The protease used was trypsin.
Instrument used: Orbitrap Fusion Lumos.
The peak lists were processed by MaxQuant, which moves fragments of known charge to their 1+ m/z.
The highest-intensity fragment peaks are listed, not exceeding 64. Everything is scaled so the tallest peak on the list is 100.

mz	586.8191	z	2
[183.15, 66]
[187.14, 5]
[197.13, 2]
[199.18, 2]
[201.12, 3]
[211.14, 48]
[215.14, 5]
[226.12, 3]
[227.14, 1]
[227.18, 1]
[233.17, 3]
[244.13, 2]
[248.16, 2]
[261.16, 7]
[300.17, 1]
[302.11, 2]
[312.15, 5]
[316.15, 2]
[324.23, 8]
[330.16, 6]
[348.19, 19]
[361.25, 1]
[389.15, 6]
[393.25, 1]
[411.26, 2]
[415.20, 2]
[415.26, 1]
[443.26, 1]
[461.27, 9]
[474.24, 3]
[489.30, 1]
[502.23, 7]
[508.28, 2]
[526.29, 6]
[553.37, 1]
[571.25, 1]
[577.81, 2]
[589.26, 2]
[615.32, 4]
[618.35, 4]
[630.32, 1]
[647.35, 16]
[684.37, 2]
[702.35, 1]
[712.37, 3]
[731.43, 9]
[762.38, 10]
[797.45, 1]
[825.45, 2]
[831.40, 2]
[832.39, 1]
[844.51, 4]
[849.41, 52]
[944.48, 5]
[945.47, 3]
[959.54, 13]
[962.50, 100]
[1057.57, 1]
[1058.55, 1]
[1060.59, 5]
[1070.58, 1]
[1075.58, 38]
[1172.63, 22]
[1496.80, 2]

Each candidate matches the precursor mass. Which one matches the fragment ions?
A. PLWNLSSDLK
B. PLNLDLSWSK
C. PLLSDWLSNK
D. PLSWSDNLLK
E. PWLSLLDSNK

Candidate C: PLLSDWLSNK.

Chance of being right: 99%
Peak annotations: 183.15 (a2) | 199.18 (internal LL-CO) | 201.12 (internal LS) | 211.14 (b2) | 227.18 (internal LL) | 244.13 (y2-NH3) | 261.16 (y2) | 300.17 (internal WL) | 302.11 (internal DW) | 316.15 (internal LSD) | 324.23 (b3) | 348.19 (y3) | 389.15 (internal SDW) | 393.25 (b4-H2O) | 411.26 (b4) | 415.20 (internal DWL) | 443.26 (y4-H2O) | 461.27 (y4) | 502.23 (internal LSDW) | 508.28 (b5-H2O) | 526.29 (b5) | 577.81 (precursor-H2O++) | 630.32 (y5-NH3) | 647.35 (y5) | 684.37 (a6) | 712.37 (b6) | 762.38 (y6) | 797.45 (a7) | 825.45 (b7) | 831.40 (y7-H2O) | 832.39 (y7-NH3) | 849.41 (y7) | 944.48 (y8-H2O) | 945.47 (y8-NH3) | 962.50 (y8) | 1057.57 (y9-H2O) | 1058.55 (y9-NH3) | 1075.58 (y9) | 1172.63 (precursor)